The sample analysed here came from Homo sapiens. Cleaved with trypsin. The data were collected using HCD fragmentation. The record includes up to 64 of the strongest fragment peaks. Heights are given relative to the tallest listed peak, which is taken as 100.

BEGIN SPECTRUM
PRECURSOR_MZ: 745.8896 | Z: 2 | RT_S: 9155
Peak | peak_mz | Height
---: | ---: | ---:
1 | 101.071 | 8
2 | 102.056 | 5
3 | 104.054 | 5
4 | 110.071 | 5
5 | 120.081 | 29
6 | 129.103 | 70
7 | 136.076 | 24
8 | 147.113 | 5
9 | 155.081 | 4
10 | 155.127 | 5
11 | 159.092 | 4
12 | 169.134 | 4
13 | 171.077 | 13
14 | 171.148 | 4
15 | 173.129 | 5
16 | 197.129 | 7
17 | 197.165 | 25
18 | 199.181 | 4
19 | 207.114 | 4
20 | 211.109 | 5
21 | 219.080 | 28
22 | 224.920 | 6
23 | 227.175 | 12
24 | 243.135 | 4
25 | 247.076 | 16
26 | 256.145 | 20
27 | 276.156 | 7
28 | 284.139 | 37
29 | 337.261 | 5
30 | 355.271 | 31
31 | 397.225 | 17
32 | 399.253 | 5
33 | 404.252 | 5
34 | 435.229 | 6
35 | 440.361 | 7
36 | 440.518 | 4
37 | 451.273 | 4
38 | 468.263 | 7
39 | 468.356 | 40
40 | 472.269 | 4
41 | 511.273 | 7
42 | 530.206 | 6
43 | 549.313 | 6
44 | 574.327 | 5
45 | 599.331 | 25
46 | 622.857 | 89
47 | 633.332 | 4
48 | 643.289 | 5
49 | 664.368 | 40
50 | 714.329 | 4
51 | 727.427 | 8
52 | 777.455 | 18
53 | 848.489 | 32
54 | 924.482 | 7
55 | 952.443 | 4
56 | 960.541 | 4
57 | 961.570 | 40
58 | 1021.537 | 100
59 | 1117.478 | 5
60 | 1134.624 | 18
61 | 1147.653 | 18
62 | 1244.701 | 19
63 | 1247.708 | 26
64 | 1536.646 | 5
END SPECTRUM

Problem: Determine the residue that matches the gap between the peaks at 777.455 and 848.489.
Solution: Taking the difference yields 71.034, in agreement with alanine (A), residue mass 71.037.

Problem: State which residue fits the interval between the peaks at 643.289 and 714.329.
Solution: That is a gap of 71.040, so it matches alanine (A) (residue mass 71.037).

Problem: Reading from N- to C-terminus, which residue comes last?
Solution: It is lysine (K).

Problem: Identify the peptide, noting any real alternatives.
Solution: {"DMPWLALPYKEK": "99%"}

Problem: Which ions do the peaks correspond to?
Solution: 622.857 y10^2 | 129.103 y1-18 | 664.368 y5 | 961.570 y8 | 848.489 y7 | 219.080 a2 | 136.076 imm. Y | 1244.701 y10 | 1147.653 y9 | 777.455 y6 | 397.225 internal PWL | 247.076 b2 | 468.263 internal PWLA | 276.156 y2 | 530.206 b4 | 549.313 y4-18 | 147.113 y1 | 643.289 b5 | 574.327 y9^2 | 102.056 imm. E | 404.252 y3 | 104.054 imm. M | 159.092 imm. W | 714.329 b6

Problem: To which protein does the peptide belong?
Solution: Nucleoredoxin (NXN, Q6DKJ4), residues 106 to 117.